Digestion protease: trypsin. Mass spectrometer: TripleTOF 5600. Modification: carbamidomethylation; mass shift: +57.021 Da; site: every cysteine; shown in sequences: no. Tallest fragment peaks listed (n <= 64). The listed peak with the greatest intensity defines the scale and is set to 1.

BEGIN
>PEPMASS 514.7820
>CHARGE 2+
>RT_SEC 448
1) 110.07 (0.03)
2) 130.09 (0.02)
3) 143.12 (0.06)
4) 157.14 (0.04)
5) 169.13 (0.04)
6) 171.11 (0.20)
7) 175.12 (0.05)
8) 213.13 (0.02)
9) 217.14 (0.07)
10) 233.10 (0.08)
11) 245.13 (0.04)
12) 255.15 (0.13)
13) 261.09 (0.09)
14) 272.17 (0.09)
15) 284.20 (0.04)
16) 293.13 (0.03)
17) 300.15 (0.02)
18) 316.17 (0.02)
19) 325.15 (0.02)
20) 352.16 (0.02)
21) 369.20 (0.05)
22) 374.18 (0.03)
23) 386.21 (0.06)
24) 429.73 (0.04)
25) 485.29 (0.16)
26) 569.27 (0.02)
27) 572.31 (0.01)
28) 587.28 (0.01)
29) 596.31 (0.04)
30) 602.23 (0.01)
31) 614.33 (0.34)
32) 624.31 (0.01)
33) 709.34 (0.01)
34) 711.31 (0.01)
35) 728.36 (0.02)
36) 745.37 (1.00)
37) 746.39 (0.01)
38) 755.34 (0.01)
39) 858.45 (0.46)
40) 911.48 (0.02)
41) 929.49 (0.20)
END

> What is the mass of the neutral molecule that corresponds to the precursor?
It comes to 1027.549 Da, via (m/z − 1.00728) × 2.

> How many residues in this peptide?
9 amino acid residues.

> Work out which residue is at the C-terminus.
Arginine, symbol R.

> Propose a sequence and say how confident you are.
VAIMEVNPR
Confidence: 99%

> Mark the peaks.
175.12 [y1]; 272.17 [y2]; 386.21 [y3]; 614.33 [y5]; 745.37 [y6]; 858.45 [y7]; 429.73 [y7++]; 929.49 [y8]; 171.11 [b2]; 284.20 [b3]; 255.15 [y2-NH3]; 596.31 [y5-H2O]; 911.48 [y8-H2O]; 143.12 [a2]

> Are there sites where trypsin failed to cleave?
No missed sites.

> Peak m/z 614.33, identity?
The peak at m/z 614.33 belongs to y5, i.e. the last 5 residues (EVNPR), charge 1+.